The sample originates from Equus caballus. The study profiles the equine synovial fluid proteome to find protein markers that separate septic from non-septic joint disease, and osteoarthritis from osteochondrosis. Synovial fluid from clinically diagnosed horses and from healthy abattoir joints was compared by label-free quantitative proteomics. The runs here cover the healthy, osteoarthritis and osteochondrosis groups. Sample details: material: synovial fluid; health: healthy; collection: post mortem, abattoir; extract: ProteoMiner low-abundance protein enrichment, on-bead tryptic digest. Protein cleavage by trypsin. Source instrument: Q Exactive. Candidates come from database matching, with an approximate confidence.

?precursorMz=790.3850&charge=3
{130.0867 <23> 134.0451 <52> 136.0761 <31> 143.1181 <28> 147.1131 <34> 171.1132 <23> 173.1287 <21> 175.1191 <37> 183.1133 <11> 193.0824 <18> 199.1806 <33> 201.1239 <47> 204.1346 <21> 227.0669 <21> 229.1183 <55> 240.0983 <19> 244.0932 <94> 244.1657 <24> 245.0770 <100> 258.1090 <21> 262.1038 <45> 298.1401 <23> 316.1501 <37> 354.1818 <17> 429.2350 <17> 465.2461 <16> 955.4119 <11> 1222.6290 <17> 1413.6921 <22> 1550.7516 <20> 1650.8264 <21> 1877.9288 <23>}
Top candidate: IDSLLENDRQQTHVLDVMQD
Conf.: very likely
Runners-up: none found
PTMs: none
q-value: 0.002
Cleavage: one end was not made by the enzyme
Residues the ladder does not order: I1-D2, L5-T12, V14-D16, V17-M18
Ion assignments:
ion	m/z
y2-NH3	245.0770
y2-H2O	244.0932
b2	229.1183
y1	134.0451
a2	201.1239
y2	262.1038
b3	316.1501
b3-H2O	298.1401
b16	1877.9288
b12	1413.6921
b13	1550.7516
b4	429.2350
int HVLD	465.2461